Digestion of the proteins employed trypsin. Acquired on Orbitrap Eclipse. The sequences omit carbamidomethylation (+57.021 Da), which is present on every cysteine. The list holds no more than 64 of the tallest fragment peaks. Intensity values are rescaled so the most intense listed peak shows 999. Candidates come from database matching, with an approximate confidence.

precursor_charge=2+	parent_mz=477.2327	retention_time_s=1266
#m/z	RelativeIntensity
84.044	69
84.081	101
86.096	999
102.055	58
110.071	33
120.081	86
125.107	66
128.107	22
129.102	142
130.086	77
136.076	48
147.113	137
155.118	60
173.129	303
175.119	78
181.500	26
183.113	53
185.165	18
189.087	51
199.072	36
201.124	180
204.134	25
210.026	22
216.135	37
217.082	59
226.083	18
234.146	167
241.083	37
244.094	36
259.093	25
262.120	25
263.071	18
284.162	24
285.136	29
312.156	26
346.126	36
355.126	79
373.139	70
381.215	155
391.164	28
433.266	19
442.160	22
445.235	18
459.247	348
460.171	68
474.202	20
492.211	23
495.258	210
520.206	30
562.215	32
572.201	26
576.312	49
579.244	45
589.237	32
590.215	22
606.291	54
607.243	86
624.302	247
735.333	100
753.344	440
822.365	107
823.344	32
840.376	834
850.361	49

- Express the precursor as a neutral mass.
  Taking the proton mass 1.00728 off the m/z and then multiplying by 2 gives 952.451 Da.

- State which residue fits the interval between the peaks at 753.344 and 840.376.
  The match is serine (S): gap 87.032, residue mass 87.032.

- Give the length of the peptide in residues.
  8 residues long.

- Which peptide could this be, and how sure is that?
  {"LSEENFSK": 0.99}

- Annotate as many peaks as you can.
  147.113: y1+, 234.146: y2+, 381.215: y3+, 495.258: y4+, 624.302: y5+, 753.344: y6+, 840.376: y7+, 201.124: b2+, 129.102: y1-H2O+, 130.086: y1-NH3+, 216.135: y2-H2O+, 606.291: y5-H2O+, 735.333: y6-H2O+, 822.365: y7-H2O+, 823.344: y7-NH3+, 183.113: b2-H2O+, 312.156: b3-H2O+, 173.129: a2+, 189.087: int(SE-CO), 199.072: int(SE-H2O), 217.082: int(SE), 226.083: int(EN-H2O), 241.083: int(EE-H2O), 244.094: int(EN), 259.093: int(EE), 262.120: int(NF), 346.126: int(SEE), 355.126: int(EEN-H2O), 373.139: int(EEN), 391.164: int(ENF), 460.171: int(SEEN), 520.206: int(EENF), 84.044: imm E-H2O, 84.081: imm K-NH3, 86.096: imm L/I, 102.055: imm E, 120.081: imm F